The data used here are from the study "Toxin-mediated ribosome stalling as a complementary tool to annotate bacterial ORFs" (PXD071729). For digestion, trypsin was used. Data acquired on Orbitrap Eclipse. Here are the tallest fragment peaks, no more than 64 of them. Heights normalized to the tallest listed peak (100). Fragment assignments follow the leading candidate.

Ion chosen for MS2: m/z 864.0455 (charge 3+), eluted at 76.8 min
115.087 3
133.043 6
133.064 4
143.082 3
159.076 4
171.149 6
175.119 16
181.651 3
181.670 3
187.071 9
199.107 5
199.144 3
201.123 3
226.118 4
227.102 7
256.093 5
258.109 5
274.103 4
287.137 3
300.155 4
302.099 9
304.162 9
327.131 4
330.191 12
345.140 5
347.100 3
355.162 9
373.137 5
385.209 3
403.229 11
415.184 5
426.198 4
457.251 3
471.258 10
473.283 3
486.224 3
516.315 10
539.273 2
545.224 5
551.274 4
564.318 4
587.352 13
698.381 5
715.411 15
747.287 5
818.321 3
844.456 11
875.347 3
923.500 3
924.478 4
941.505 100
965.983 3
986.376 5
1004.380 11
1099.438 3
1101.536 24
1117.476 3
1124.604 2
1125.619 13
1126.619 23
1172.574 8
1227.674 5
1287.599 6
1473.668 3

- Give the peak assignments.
  175.119 [y1 +R], 304.162 [y2 +E], 403.229 [y3 +V], 516.315 [y4 +L], 587.352 [y5 +A], 715.411 [y6 +Q], 844.456 [y7 +E], 941.505 [y8 +P], 471.258 [y8^2], 1101.536 [y9 +C(cam)], 551.274 [y9^2], 1172.574 [y10 +A], 1287.599 [y11 +D], 1473.668 [y13 +GE], 143.082 [b2 +AA], 258.109 [b3 +D], 345.140 [b4 +S], 545.224 [b6 +AE], 747.287 [b8 +SD], 818.321 [b9 +A], 875.347 [b10 +G], 1004.380 [b11 +E], 1117.476 [b12 +L], 287.137 [y2-NH3], 698.381 [y6-NH3], 923.500 [y8-H2O], 924.478 [y8-NH3], 327.131 [b4-H2O], 986.376 [b11-H2O], 115.087 [a2], 159.076 [int SA], 187.071 [int AD], 199.107 [int PE-CO], 227.102 [int PE], 256.093 [int ADS-H2O], 274.103 [int ADS], 300.155 [int GEL], 302.099 [int GED], 347.100 [int DAC(cam)], 355.162 [int PEQ], 373.137 [int DAGE], 415.184 [int LGED], 426.198 [int PEQA], 133.043 [C(cam) immonium]

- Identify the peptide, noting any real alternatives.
  AADSAESDAGELGEDAC(cam)PEQALVER (0.99)

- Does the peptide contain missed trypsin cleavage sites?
  None present.

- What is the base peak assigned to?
  m/z 941.505 corresponds to y8, i.e. the last 8 residues (PEQALVER), charge 1+.

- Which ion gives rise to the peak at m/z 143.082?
  m/z 143.082 is b2: the first 2 residues (AA), charge 1+.